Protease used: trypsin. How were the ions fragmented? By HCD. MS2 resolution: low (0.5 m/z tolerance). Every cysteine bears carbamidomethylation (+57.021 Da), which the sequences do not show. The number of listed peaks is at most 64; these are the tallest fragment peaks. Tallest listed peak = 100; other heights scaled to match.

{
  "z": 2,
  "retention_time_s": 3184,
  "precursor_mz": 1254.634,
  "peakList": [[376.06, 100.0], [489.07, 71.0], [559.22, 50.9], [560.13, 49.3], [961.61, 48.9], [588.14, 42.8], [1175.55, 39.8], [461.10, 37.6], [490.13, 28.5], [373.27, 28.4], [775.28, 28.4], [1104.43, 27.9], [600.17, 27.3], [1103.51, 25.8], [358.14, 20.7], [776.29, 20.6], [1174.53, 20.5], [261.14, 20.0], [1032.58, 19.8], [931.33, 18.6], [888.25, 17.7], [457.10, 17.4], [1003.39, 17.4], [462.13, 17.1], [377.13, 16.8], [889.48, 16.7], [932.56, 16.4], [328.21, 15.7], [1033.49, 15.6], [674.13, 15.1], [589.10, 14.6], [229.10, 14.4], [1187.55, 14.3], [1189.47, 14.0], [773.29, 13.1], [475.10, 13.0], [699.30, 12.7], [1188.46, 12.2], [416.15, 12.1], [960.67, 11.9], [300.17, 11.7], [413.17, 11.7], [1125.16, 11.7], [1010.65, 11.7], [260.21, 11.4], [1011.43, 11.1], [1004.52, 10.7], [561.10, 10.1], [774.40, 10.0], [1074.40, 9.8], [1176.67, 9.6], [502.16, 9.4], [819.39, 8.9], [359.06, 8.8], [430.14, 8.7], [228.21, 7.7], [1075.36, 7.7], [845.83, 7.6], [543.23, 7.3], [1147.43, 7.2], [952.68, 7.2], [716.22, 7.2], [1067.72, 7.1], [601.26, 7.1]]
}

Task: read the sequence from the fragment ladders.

The precursor has m/z 1254.634 and charge 2+, which gives a neutral mass of 2507.253 Da.

The y ladder begins at 19.018 (water plus a proton) and is read from the C-terminus:
y2 260.21: +241.19 = possibly K/Q + L/I
y3 373.27: +113.06 = L/I
y4 502.16: +128.89 = E
y5 559.22: +57.06 = G
y7 775.28: +216.06 = possibly D + T, or E + S
y? 931.33: +156.05 = possibly R, or G + V
y? 1032.58: +101.25 = T
y? 1103.51: +70.93 = A
y? 1174.53: +71.02 = A
End of the y ladder to MH+: 1333.73 = a gap, left open

Reading from the N-terminal end, the b series starts at a proton (1.007):
b2 261.14: +260.13 = possibly E + M, or F + L/I, or L/I + M(+15.99), or P + Y
b3 376.06: +114.92 = D
b4 489.07: +113.01 = L/I
b5 588.14: +99.07 = V
b6 716.22: +128.08 = K/Q
b7 773.29: +57.07 = G
b8 888.25: +114.96 = D
b9 1003.39: +115.14 = D
b10 1074.40: +71.01 = A
b11 1187.55: +113.15 = L/I

Across the two ladders, b 1187.55 to the complement of y 1174.53: 147.19 = F

Reading, N- to C-terminus: [gap 260.13]DLV(K/Q)GDDALFAAT[gap 156.05][gap 216.06]GEL[gap 241.19] (unresolved stretches are given as masses). Any L could be I.

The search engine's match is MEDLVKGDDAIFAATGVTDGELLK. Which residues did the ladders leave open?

The gap of 260.13 is ME, calculated 260.083.
The gap of 156.05 is GV, calculated 156.090.
The gap of 216.06 is TD, calculated 216.075.
The gap of 241.19 is LK, calculated 241.179.
Whole peptide: calculated 2507.247 Da, measured 2507.253.

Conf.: high, 99%
Peak identities: [(260.21, "y(2)"), (373.27, "y(3)"), (502.16, "y(4)"), (559.22, "y(5)"), (775.28, "y(7)"), (931.33, "y(9)"), (1032.58, "y(10)"), (1103.51, "y(11)"), (1174.53, "y(12)"), (1010.65, "y(20) 2+"), (261.14, "b(2)"), (376.06, "b(3)"), (489.07, "b(4)"), (588.14, "b(5)"), (716.22, "b(6)"), (773.29, "b(7)"), (888.25, "b(8)"), (1003.39, "b(9)"), (1074.40, "b(10)"), (1187.55, "b(11)"), (699.30, "b(6)-NH3"), (461.10, "a(4)"), (377.13, "b(3) isotope"), (490.13, "b(4) isotope"), (589.10, "b(5) isotope"), (1004.52, "b(9) isotope"), (1033.49, "y(10) isotope"), (1075.36, "b(10) isotope"), (1188.46, "b(11) isotope")]